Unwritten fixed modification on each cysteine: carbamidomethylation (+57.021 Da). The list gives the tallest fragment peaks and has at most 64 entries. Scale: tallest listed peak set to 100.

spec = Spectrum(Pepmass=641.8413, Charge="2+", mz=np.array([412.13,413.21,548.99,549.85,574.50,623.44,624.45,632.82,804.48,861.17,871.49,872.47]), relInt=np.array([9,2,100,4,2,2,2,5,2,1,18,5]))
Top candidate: not identified

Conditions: Sample species: Homo sapiens. The study asks how the paralogous pseudokinases NRBP1 and NRBP2 regulate LINE1 retrotransposition. Endogenous NRBP1/2 was immunoprecipitated from MCF-7 cells with an antibody recognising both proteins and compared with a normal rabbit IgG control, in three replicates, to define the interactome. Sample details: strain: MCF-7; material: cells; extract: immunoprecipitate, in-gel trypsin digest. Proteolytic enzyme: trypsin. Fragment m/z values are accurate only to about 0.5.